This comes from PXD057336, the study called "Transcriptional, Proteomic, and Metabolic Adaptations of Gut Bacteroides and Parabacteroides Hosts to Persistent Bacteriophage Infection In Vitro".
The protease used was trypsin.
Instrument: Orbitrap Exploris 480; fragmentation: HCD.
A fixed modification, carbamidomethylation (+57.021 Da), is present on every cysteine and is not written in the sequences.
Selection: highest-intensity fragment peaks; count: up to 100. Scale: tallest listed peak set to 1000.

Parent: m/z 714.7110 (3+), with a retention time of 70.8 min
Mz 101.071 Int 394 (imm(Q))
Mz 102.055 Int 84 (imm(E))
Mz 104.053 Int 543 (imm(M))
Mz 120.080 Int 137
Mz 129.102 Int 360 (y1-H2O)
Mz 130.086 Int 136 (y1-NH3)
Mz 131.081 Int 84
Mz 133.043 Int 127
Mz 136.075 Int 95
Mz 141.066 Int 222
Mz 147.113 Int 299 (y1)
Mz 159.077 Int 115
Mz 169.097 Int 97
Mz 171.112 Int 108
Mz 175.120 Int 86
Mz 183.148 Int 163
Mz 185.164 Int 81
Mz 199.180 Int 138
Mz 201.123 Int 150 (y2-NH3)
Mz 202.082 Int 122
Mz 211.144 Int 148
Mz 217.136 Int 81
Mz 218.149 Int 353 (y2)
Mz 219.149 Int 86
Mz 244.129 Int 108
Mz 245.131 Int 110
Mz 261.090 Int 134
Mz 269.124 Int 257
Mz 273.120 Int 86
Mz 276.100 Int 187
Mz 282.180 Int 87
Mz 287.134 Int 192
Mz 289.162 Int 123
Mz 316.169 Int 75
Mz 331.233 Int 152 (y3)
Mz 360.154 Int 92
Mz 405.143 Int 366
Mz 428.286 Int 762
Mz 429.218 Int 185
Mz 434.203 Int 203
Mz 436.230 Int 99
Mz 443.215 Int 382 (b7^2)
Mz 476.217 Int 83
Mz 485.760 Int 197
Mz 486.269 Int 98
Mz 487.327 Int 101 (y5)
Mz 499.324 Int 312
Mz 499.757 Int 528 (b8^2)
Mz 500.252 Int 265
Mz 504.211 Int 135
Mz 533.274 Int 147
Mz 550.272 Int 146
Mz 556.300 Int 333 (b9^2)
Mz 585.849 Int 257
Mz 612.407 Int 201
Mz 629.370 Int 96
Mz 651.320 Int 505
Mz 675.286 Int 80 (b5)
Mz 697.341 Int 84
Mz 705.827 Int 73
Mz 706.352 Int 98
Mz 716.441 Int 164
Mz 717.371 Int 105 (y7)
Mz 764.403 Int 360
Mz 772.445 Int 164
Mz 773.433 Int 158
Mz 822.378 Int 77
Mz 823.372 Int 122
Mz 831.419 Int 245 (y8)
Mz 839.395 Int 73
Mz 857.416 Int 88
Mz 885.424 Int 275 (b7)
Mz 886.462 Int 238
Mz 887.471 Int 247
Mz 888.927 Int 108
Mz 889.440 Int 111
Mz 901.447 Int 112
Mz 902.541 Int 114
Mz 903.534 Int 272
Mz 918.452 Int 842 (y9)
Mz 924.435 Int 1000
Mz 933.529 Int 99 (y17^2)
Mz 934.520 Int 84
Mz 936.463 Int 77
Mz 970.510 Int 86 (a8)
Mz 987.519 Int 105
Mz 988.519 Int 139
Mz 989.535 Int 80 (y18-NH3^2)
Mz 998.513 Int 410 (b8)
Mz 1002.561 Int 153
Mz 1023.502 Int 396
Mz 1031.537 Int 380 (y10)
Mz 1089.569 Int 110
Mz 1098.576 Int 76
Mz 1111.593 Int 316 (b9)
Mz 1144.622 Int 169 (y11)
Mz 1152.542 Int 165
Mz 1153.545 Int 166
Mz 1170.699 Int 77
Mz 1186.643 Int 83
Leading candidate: M[+15.9949]ENQRPLILISNDDGVIAK
Certainty: firm, 99%
Next best: nothing close
Calculated mass: 2141.1151 Da; Precursor mass error: -1.8 ppm; Share of listed intensity explained: 35%; Protein match: 5'-nucleotidase SurE (surE, A0A3E4KSM7); Protein's organism: Bacteroides intestinalis; Residues whose order the peaks leave open: M1-E2, N3-R5, P6-L7, G15-V16